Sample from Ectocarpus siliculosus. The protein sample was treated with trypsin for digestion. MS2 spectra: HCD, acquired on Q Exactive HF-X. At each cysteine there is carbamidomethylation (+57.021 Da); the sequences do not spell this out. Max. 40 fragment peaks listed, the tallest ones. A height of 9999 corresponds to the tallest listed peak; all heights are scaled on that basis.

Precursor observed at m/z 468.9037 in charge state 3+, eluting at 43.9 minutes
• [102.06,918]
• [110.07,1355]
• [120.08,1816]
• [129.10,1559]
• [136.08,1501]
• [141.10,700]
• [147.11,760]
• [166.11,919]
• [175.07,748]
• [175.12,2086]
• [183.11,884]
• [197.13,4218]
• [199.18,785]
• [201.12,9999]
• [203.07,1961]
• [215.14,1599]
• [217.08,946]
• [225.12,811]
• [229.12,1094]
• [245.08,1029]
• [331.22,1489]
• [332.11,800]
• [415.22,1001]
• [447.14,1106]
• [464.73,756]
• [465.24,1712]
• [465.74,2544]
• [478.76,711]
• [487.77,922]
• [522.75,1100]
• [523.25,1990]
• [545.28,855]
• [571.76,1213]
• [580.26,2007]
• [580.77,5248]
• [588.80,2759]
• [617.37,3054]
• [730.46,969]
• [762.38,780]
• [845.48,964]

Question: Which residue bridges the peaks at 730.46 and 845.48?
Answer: For a gap of 115.02, the match is aspartate (D), with residue mass 115.03.

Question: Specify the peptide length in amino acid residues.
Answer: Residues: 12.

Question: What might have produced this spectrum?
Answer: DLSDEDISNLRK 99%

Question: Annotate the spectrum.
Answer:
a2: 201.12
y5: 617.37
y10 2+: 588.80
y1-H2O: 129.10
SDED internal: 447.14
b2: 229.12
y6: 730.46
y7: 845.48
y8 2+: 487.77
E immonium: 102.06
y9 2+: 545.28
SDE internal: 332.11
y1: 147.11
y8-H2O 2+: 478.76

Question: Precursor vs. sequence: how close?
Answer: Theory gives m/z 468.9037; the error is then 0.0 ppm.

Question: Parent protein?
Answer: Small ribosomal subunit protein uS13c (rps13, D1J733), residues 51 to 62.